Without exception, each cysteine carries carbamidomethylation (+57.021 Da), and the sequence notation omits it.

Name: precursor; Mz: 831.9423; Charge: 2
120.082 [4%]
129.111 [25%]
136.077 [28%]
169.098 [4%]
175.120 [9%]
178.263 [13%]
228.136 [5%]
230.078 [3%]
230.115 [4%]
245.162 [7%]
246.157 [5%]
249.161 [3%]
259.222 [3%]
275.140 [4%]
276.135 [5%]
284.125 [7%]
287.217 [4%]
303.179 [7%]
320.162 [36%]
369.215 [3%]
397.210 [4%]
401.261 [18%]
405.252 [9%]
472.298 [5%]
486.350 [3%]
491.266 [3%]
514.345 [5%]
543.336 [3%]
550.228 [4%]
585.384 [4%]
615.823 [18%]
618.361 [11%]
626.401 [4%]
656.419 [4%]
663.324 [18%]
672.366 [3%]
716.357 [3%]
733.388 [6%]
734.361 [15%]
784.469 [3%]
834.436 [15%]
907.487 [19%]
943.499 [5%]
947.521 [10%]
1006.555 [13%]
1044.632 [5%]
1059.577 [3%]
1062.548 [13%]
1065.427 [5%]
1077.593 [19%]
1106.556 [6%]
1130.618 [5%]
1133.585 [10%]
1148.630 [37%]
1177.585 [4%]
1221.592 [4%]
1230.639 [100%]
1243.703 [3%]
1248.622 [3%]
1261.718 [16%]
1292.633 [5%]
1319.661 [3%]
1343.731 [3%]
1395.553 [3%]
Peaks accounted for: y12 1230.639, b3 320.162, Y immonium 136.077, y12++ 615.823, y8 834.436, y10 1062.548, y6 618.361, y9 947.521, y11 1133.585, y1 175.120, internal-PAD 284.125, y7 733.388, internal-PA 169.098, internal-AGT 230.115, internal-LPAD 397.210, y13++ 672.366, y13 1343.731
Sequence: VGYLPADITDAGTITR
Confidence: confident
Modified residues: none
Calculated monoisotopic mass: 1661.8625 Da
Precursor error: +4.6 ppm
Intensity explained: 44%
Cleavages seen: 9 of 15
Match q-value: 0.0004
Protein match: Probable oxidoreductase protein (RHE_CH03691, Q2K3Z0)
Position in protein: 58-73
Species: Rhizobium etli
Measured neutral mass: 1661.870 Da
Order not shown by the fragments: V1-Y3, A11-T15

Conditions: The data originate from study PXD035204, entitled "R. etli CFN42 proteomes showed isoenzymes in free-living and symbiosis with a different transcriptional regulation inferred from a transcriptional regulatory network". Species sampled: Rhizobium etli CFN 42. Sample conditions: strain: CFN42; material: bacteroids from root nodules; setting: symbiosis with Phaseolus vulgaris; time: 18 days post-inoculation. Digestion enzyme: trypsin. The spectra come from LTQ, and fragmentation was by HCD.